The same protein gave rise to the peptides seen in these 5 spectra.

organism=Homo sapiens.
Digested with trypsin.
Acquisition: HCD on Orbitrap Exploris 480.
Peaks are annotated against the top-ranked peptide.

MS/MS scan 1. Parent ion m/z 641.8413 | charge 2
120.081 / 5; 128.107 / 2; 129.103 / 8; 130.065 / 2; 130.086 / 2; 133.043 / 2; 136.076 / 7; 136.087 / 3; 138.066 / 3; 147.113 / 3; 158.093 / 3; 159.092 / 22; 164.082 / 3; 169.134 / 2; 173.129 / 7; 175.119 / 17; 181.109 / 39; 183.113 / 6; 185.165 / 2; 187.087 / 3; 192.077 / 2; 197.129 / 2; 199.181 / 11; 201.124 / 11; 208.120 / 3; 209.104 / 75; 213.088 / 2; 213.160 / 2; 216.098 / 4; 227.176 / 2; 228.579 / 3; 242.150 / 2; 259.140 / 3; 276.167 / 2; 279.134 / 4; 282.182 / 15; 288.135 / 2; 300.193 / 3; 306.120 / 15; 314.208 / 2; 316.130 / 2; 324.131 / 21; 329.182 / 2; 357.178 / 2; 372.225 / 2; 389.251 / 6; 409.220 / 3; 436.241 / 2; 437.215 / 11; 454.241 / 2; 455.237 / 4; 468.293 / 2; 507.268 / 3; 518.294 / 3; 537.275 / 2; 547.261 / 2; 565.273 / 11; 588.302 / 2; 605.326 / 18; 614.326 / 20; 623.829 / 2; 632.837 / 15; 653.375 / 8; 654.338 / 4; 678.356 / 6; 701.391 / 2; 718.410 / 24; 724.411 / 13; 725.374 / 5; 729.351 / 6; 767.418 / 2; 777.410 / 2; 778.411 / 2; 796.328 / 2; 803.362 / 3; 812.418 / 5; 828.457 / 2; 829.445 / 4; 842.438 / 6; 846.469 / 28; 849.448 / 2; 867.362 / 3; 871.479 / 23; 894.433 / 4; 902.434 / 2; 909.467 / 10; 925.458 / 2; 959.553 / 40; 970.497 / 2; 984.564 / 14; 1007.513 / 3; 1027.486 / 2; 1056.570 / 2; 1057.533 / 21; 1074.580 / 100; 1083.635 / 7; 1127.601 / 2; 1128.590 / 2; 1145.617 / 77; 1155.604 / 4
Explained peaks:
- y1, 175.119
- y2, 276.167
- y3, 389.251
- y4, 518.294
- y5, 605.326
- y6, 718.410
- y7, 846.469
- y8, 959.553
- y9, 1074.580
- y10, 1145.617
- b2, 209.104
- b3, 324.131
- b4, 437.215
- b5, 565.273
- b6, 678.356
- b8, 894.433
- b9, 1007.513
- y1-17, 158.093
- y2-17, 259.140
- y3-17, 372.225
- y5-17, 588.302
- y6-17, 701.391
- y7-18, 828.457
- y7-17, 829.445
- y9-18, 1056.570
- y10-18, 1127.601
- y10-17, 1128.590
- b3-18, 306.120
- b5-18, 547.261
- a2, 181.109
- a4, 409.220
- a5, 537.275
- precursor-18^2, 632.837
- internal IS-28, 173.129
- internal IS-18, 183.113
- internal IS, 201.124
- internal LQ, 242.150
- internal QIS, 329.182
- internal DLQ, 357.178
Match: HADLQISELTR
Match confidence: 99%
Alternatives: none

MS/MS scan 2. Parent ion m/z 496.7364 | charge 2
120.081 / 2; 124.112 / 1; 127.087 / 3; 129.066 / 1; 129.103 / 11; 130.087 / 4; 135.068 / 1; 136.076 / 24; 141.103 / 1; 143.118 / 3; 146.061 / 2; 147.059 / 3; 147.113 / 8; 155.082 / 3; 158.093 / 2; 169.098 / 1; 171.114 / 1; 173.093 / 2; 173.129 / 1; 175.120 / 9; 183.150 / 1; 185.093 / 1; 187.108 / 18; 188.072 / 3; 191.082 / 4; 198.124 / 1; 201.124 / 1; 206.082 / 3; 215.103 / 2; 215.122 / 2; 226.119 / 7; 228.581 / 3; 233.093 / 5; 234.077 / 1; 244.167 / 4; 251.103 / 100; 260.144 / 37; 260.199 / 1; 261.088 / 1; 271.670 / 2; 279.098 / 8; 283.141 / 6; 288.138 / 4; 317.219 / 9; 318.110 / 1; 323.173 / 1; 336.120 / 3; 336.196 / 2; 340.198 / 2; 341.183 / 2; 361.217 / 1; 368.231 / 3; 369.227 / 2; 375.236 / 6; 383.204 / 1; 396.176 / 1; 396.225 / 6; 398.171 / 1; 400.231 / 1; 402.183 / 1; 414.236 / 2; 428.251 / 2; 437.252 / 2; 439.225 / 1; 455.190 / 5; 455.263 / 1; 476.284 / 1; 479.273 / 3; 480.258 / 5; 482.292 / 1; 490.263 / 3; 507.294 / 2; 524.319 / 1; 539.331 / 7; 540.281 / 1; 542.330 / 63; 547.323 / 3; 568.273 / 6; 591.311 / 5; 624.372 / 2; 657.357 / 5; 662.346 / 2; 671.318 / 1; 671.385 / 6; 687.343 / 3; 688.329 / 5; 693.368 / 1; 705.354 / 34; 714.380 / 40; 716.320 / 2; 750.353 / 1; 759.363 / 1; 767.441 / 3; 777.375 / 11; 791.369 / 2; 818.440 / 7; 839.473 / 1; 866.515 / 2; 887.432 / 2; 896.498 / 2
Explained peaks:
- y1, 147.113
- y2, 260.199
- y3, 317.219
- y5, 542.330
- y5^2, 271.670
- y6, 657.357
- y7, 714.380
- y8^2, 439.225
- b2, 279.098
- b3, 336.120
- y1-18, 129.103
- y1-17, 130.087
- y4-17, 428.251
- b2-18, 261.088
- b3-18, 318.110
- a2, 251.103
- internal GI-28, 143.118
- internal GI, 171.114
- internal PQ-28, 198.124
- internal PQ, 226.119
- internal PQG, 283.141
- internal PQGI, 396.225
- internal GDPQ, 398.171
- Y immonium, 136.076
Match: DYGDPQGIK
Match confidence: 99%
Alternatives: none
Probably co-isolated: DVDDATLSR, 2+, precursor 496.24. Ions: y1 175.120, b2 215.103, y3 375.236, y4 476.284, y5 547.323, y6 662.346, y7 777.375

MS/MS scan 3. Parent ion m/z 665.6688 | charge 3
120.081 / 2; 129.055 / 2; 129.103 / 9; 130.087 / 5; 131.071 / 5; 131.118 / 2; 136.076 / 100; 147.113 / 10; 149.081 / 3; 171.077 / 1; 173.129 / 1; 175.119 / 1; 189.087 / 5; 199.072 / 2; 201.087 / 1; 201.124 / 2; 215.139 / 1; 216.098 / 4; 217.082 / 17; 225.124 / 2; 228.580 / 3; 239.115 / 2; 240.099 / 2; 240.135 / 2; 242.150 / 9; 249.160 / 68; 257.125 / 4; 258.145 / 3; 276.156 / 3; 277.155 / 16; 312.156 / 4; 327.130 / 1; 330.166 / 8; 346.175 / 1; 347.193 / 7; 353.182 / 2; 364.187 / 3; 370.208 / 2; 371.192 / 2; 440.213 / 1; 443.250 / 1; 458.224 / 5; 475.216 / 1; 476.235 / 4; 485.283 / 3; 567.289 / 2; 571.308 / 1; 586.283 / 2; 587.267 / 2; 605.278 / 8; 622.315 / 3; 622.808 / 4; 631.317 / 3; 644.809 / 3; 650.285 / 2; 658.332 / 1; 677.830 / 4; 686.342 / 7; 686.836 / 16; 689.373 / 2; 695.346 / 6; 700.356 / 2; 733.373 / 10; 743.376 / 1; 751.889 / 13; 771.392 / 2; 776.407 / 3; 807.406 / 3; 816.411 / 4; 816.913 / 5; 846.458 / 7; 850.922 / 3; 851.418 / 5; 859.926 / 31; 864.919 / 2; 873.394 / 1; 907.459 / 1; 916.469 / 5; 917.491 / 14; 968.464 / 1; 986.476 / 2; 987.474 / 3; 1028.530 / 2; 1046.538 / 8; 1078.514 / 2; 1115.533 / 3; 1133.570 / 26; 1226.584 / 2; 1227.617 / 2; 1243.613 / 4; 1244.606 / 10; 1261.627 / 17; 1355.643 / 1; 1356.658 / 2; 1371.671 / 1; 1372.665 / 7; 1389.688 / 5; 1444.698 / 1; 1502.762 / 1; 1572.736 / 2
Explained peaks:
- y1, 147.113
- y2, 276.156
- y3, 347.193
- y4, 476.235
- y5, 605.278
- y6, 733.373
- y7, 846.458
- y8, 917.491
- y9, 1046.538
- y10, 1133.570
- y10^2, 567.289
- y11, 1261.627
- y11^2, 631.317
- y12, 1389.688
- y12^2, 695.346
- y13, 1502.762
- y13^2, 751.889
- y14^2, 816.411
- y15^2, 859.926
- y16^2, 916.469
- b2, 277.155
- b3, 364.187
- b9, 1078.514
- y1-18, 129.103
- y1-17, 130.087
- y2-18, 258.145
- y3-17, 330.166
- y4-18, 458.224
- y5-18, 587.267
- y9-18, 1028.530
- y11-18, 1243.613
- y11-18^2, 622.315
- y11-17^2, 622.808
- y12-18, 1371.671
- y12-17, 1372.665
- y12-18^2, 686.342
- y12-17^2, 686.836
- y13-17^2, 743.376
- y14-18^2, 807.406
- y15-18^2, 850.922
- y16-18^2, 907.459
- b3-18, 346.175
- b4-18, 475.216
- b11-18, 1244.606
- b15-18^2, 851.418
- a2, 249.160
- internal LS-28, 173.129
- internal SE-28, 189.087
- internal SE-18, 199.072
- internal EA, 201.087
- internal LS, 201.124
- internal QS, 216.098
- internal SE, 217.082
- internal LQ, 242.150
- internal QQ, 257.125
- internal ELQ-18, 353.182
- internal LQQ, 370.208
- internal ELQ, 371.192
- internal LSEL, 443.250
- Y immonium, 136.076
- y14^2 M+1, 816.913
Match: YLSELQQSEALKEEAEK
Match confidence: 99%
Alternatives: none

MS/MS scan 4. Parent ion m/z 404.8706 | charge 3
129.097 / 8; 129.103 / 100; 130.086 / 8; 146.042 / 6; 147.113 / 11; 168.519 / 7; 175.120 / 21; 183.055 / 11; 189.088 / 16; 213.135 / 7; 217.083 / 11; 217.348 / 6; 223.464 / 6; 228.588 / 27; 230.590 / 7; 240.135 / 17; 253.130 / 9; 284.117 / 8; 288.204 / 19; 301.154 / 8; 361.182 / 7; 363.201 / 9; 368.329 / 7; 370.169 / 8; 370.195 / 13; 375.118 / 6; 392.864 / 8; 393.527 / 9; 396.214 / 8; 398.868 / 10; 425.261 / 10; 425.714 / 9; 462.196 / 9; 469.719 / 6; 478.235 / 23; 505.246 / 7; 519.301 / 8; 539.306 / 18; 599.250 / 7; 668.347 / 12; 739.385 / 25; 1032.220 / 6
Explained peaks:
- y1, 175.120
- y2, 288.204
- y3, 425.261
- y3^2, 213.135
- y4, 539.306
- y5, 668.347
- y6, 739.385
- y6^2, 370.195
- y8^2, 478.235
- y7-18^2, 425.714
- y8-17^2, 469.719
- b2-18, 240.135
- precursor-18^3, 398.868
Match: EKSEAENHIR
Match confidence: 99%
Alternatives: none

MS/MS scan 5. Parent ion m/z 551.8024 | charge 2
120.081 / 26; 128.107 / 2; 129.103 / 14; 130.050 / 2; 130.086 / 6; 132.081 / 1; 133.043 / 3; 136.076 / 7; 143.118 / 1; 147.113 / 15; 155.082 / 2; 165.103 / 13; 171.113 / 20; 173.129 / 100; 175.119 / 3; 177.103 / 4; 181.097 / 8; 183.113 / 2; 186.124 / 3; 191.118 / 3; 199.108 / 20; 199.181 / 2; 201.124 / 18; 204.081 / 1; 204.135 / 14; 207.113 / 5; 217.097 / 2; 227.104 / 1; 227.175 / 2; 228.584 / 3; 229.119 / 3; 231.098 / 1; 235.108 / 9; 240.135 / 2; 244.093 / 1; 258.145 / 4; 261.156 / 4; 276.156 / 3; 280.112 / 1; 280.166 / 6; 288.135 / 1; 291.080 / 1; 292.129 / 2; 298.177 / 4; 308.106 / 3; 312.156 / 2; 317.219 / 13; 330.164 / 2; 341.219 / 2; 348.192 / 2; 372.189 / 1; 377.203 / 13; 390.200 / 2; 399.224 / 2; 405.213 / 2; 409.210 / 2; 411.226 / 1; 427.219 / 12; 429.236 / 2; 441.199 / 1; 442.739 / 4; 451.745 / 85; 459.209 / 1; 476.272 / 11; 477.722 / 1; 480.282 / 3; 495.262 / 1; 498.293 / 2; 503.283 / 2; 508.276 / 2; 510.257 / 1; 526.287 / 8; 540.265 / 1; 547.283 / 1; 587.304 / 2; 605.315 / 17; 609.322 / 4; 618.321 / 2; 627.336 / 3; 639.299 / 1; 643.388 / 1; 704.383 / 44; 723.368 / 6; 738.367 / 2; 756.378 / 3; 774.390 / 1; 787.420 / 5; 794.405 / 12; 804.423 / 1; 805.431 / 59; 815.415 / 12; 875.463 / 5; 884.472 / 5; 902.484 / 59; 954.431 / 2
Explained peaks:
- y1, 147.113
- y2, 276.156
- y3, 377.203
- y4, 476.272
- y5, 605.315
- y6, 704.383
- y7, 805.431
- y8, 902.484
- y8^2, 451.745
- b2, 201.124
- b3, 298.177
- b4, 399.224
- b5, 498.293
- b6, 627.336
- y1-18, 129.103
- y1-17, 130.086
- y2-18, 258.145
- y5-18, 587.304
- y7-18, 787.420
- y8-18, 884.472
- y8-18^2, 442.739
- b2-18, 183.113
- b3-18, 280.166
- b5-18, 480.282
- b6-18, 609.322
- a2, 173.129
- internal PT-28, 171.113
- internal PT-18, 181.097
- internal PT, 199.108
- internal VE, 229.119
- internal TE, 231.098
- internal TVE-18, 312.156
- internal TVE, 330.164
- internal PTVE, 427.219
- internal TVEV, 429.236
- internal EVTE, 459.209
- internal PTVEV, 526.287
Match: SLPTVEVTEK
Match confidence: 99%
Alternatives: none

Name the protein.
Centrosomal protein of 128 kDa (CEP128, Q6ZU80).

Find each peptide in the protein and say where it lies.
SLPTVEVTEK (31-40), DYGDPQGIK (133-141), HADLQISELTR (439-449), YLSELQQSEALKEEAEK (461-477), EKSEAENHIR (725-734).

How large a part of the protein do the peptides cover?
Coverage = 57/1094 residues = 5%.